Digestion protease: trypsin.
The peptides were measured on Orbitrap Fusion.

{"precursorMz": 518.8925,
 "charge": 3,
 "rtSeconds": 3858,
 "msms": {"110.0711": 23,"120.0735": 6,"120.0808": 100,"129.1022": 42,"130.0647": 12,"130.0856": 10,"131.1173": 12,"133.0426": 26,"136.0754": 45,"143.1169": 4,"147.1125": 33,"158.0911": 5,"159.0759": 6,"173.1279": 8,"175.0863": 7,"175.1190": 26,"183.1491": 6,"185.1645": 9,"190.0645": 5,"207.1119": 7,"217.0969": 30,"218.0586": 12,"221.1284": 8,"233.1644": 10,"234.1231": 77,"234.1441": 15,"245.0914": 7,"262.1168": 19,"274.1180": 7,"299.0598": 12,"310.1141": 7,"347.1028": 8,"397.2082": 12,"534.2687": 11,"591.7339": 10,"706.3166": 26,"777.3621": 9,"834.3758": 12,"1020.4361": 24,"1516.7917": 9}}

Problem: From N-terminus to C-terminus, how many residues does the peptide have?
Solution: 14 residues.

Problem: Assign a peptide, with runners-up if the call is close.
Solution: NFLC(+57.02)GEGAGDHYSK
Estimated probability: 99%
Competing matches: none

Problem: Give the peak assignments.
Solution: 110.0711: imm H, 120.0808: imm F, 129.1022: y1-18, 130.0856: y1-17, 133.0426: imm C(cam), 136.0754: imm Y, 147.1125: y1, 190.0645: internal-C(+57.02)G-28, 218.0586: internal-C(+57.02)G, 234.1231: a2, 234.1441: y2, 245.0914: b2-17, 262.1168: b2, 310.1141: internal-GDH, 347.1028: internal-C(+57.02)GE, 397.2082: y3, 534.2687: y4, 706.3166: y6, 777.3621: y7, 834.3758: y8, 1020.4361: y10

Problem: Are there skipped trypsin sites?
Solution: The peptide contains none.

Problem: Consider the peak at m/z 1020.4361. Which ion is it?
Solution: m/z 1020.4361 is identified as y10, representing the last 10 residues (GEGAGDHYSK), charge 1+.

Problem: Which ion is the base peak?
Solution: The signal at m/z 120.0808 corresponds to imm F, namely the immonium ion of phenylalanine.